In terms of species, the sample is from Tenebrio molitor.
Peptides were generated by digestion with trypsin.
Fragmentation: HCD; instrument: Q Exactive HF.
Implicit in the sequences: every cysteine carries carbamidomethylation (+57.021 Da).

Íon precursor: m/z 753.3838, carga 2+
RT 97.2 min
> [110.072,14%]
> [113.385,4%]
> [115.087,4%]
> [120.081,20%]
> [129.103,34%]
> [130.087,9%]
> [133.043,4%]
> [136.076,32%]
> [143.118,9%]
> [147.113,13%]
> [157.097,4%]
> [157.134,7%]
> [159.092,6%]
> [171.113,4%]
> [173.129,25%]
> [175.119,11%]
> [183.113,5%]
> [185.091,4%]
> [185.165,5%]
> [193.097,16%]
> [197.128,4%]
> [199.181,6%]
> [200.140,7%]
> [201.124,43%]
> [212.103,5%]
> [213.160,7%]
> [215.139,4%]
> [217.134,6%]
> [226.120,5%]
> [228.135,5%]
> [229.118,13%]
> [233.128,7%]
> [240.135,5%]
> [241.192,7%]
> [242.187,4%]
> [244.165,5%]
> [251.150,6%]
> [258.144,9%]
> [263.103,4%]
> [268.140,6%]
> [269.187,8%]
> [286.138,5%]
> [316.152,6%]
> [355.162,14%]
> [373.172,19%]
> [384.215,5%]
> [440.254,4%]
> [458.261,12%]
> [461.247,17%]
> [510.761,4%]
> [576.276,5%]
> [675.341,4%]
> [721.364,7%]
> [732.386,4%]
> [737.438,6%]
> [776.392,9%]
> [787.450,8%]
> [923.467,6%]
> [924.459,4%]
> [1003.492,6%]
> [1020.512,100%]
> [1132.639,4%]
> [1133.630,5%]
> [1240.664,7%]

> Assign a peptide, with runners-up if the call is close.
SLDGIPFTVDATNR (confidence 99%)

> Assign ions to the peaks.
y1: 175.119
y4: 461.247
y5: 576.276
y6: 675.341
y7: 776.392
y8: 923.467
y9: 1020.512
y9(2+): 510.761
b2: 201.124
b3: 316.152
b4: 373.172
y9-NH3: 1003.492
b2-H2O: 183.113
b4-H2O: 355.162
a2: 173.129
internal GI-CO: 143.118
internal GI: 171.113
internal LD: 229.118
internal LDG: 286.138
imm. F: 120.081

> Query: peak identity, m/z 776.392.
The peak at m/z 776.392 belongs to y7, i.e. the last 7 residues (TVDATNR), charge 1+.

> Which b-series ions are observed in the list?
b2, b3 and b4.